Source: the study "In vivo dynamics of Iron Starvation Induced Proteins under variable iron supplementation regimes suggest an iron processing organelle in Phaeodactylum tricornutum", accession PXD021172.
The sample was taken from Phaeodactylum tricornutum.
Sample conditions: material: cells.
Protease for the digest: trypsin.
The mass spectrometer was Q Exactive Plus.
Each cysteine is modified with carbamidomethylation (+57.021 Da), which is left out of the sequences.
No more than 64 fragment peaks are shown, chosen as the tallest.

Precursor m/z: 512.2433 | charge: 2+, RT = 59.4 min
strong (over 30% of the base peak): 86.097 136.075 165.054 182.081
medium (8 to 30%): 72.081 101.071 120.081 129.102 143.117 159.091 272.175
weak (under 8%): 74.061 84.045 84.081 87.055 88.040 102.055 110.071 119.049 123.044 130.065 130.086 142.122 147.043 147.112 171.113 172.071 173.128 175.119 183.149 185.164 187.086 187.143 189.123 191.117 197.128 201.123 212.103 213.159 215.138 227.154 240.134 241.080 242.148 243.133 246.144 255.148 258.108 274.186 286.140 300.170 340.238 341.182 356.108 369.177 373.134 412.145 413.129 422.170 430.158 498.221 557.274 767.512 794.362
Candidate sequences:
1. WIQEDGLY [probable, 90%]
Modifications: none; Theoretical neutral mass: 1022.4709 Da; Precursor error: +1.1 ppm; Matched intensity: 58%; Backbone bonds with an ion: 3 of 7; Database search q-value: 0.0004; Source protein: Delta-aminolevulinic acid dehydratase (PTTT1_LOCUS27502, A0A8J9TEJ3); Species: Phaeodactylum tricornutum; Precursor neutral mass: 1022.472 Da; Order not fixed by the main ion series: W1-I2, Q3-E4, D5-L7
What each peak is: 182.08 -> y1 | 300.17 -> b2 | 557.27 -> b4 | 272.18 -> a2 | 143.12 -> int(GL-28) | 171.11 -> int(GL) | 242.15 -> int(IQ) | 258.11 -> int(QE) | 286.14 -> int(DGL) | 373.13 -> int(QED) | 430.16 -> int(QEDG) | 84.05 -> immonium E-18 | 86.10 -> immonium L/I | 88.04 -> immonium D | 101.07 -> immonium Q | 102.06 -> immonium E | 136.08 -> immonium Y | 159.09 -> immonium W